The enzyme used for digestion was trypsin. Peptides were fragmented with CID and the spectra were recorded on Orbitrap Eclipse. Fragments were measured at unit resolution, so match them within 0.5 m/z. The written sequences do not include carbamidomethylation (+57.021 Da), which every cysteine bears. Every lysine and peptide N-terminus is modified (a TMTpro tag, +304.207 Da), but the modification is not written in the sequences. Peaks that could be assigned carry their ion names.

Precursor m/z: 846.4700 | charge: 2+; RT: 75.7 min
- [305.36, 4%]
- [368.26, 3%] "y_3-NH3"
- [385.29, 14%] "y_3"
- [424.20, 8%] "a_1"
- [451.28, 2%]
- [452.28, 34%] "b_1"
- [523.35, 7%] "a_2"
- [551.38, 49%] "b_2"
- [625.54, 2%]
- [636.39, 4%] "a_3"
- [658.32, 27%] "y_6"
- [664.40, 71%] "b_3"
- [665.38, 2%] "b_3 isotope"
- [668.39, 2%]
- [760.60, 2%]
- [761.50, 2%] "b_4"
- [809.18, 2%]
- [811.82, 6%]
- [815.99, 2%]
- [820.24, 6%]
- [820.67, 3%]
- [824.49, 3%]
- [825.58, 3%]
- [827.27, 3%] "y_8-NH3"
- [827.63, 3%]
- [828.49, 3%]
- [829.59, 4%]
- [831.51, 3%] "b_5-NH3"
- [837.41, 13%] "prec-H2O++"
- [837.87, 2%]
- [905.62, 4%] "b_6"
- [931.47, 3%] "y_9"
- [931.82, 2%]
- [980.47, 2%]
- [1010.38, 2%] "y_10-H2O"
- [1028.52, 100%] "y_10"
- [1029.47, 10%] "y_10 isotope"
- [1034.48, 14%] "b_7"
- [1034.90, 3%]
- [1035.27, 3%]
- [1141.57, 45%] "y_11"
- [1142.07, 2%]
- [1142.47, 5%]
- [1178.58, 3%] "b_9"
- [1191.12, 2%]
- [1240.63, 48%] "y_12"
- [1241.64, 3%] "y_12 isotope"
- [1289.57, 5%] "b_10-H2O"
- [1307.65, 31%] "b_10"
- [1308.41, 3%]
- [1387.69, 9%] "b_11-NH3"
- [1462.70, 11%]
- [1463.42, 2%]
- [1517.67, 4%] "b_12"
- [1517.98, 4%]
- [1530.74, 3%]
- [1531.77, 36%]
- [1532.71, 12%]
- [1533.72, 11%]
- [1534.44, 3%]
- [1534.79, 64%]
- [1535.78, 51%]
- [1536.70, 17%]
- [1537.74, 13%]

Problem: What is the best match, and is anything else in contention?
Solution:
  FVLPSGEGSEPLR (0.99)

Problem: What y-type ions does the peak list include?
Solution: y3, y6, y9, y10, y11 and y12.

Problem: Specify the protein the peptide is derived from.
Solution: Oligopeptide ABC transporter, periplasmic oligopeptide-binding protein OppA (KY5_5209, A0A291QFD3), residues 612 to 624.